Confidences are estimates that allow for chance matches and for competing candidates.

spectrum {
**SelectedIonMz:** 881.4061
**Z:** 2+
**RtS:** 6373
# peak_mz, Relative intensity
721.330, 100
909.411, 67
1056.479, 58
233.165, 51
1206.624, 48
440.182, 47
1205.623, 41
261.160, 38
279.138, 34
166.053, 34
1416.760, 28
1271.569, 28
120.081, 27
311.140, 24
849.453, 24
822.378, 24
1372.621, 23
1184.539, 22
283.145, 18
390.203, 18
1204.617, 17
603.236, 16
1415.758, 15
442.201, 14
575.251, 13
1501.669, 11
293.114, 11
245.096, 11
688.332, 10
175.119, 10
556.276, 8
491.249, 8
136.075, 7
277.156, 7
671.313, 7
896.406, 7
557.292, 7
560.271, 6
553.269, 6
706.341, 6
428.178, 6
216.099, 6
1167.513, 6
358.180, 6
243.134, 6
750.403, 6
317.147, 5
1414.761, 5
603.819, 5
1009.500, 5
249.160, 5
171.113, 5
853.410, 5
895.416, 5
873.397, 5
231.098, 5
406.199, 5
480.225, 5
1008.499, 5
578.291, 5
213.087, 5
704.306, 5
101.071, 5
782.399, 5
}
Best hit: FLETSQFSTPGSSSMR
Posterior probability: 99%
Mods: none
Formula: C75H116N20O27S
Monoisotopic mass: 1760.8039 Da
Precursor error: -3.6 ppm
Explained intensity: 52%
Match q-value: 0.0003
From protein: Exocyst complex component Sec8 (EXOC4, A0A8V0XRT2)
Protein's organism: Gallus gallus
Measured neutral mass: 1760.798 Da
Annotated peaks: imm. Q 101.071, imm. F 120.081, y1 175.119, internal ET-18 213.087, internal SQ 216.099, internal ET 231.098, a2 233.165, internal LE 243.134, b2 261.160, internal TSQ 317.147, b3 390.203, y4 480.225, b4 491.249, b5-18 560.271, b6-18 688.332, y7-17 704.306, b6 706.341, y7 721.330, y8 822.378, b7 853.410, y9 909.411, y10 1056.479, y11-17 1167.513, y11 1184.539, y12 1271.569, y13 1372.621, y14 1501.669
Probable co-eluting peptide: TPM[Oxidation]PLPVISSTTENTR (2+, m/z 880.45): y8 895.416, y9 1008.499, y11 1204.617, y13 1414.761

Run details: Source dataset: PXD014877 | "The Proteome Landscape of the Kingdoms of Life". Recorded for this sample: organism: Gallus gallus; fraction: high-pH fraction 7. Protease used: trypsin. The measurements used Q Exactive as the mass spectrometer and HCD for fragmentation.